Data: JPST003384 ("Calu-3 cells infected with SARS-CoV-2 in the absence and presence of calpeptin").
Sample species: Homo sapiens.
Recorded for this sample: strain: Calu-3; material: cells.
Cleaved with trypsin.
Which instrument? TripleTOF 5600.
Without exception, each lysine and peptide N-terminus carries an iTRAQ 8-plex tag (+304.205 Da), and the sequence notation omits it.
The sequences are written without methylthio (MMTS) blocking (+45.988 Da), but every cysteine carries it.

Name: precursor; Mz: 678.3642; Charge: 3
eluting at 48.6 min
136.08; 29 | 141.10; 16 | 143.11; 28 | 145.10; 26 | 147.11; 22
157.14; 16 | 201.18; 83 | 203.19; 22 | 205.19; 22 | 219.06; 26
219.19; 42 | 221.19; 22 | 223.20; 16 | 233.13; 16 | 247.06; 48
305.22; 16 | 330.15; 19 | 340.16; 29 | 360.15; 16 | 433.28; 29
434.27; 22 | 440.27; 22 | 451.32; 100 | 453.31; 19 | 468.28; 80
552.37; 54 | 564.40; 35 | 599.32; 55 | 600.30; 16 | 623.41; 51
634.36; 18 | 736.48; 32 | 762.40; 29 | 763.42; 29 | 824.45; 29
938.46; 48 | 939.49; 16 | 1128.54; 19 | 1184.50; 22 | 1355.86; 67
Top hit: YMPQNPCIIATK
Estimated confidence: 0.99
Bonds covered: 8 of 11; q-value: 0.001; Protein: Histone-binding protein RBBP4 (RBBP4, Q09028); Residues: 132-143; Taxon: Homo sapiens
Fragment ions: 136.08 is imm Y; 440.27 is a(1); 451.32 is y(1); 468.28 is b(1); 552.37 is y(2); 599.32 is b(2); 623.41 is y(3); 736.48 is y(4); 938.46 is b(5); 1184.50 is b(7)